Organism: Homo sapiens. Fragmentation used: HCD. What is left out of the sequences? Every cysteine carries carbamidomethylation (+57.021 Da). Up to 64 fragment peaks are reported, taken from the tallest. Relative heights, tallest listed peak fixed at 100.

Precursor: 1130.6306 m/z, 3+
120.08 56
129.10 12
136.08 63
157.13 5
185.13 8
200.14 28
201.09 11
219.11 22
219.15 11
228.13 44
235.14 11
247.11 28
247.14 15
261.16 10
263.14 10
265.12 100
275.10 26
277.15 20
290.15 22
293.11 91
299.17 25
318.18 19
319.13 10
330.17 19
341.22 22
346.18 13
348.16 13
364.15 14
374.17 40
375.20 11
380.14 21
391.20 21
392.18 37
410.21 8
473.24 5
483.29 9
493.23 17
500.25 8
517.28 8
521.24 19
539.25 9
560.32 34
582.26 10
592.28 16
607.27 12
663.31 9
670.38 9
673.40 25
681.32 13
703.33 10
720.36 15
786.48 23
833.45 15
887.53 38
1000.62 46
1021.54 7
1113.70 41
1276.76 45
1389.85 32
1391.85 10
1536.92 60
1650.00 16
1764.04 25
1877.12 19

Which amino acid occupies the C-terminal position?
E, glutamate.

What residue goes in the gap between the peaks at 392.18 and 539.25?
The interval measures 147.07 and matches phenylalanine (F), residue mass 147.07.

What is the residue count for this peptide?
It contains 29 residues.

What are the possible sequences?
EYVFAALNLYTDIINIFLYILTIIGRAKE (confidence 99%)

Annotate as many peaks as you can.
265.12 is a2, 293.11 is b2, 136.08 is Y immonium, 1536.92 is y13, 120.08 is F immonium, 1000.62 is y9, 1276.76 is y11, 228.13 is internal LN, 1113.70 is y10, 374.17 is b3-H2O, 887.53 is y8, 392.18 is b3, 560.32 is y5, 1389.85 is y12, 200.14 is internal AK, 275.10 is b2-H2O, 299.17 is internal ALN, 673.40 is y6, 1764.04 is y15, 786.48 is y7, 290.15 is internal FAA, 341.22 is internal LNL, 219.11 is internal FA, 391.20 is internal NLY, 380.14 is internal YTD, 277.15 is internal LY, 318.18 is internal VFA, 330.17 is y3-NH3, 1877.12 is y16, 521.24 is b4-H2O, 493.23 is internal LYTD, 592.28 is b5-H2O, 1650.00 is y14, 247.14 is internal VF, 681.32 is b6, 235.14 is internal YV-CO, 375.20 is internal NIF, 219.15 is internal VF-CO, 261.16 is internal IF, 263.14 is internal YV, 539.25 is b4, 663.31 is b6-H2O, 410.21 is internal YVF, 185.13 is internal AL, 1021.54 is b9, 157.13 is internal AL-CO

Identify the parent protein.
Protein lifeguard 1 (GRINA, Q7Z429), residues 343 to 371.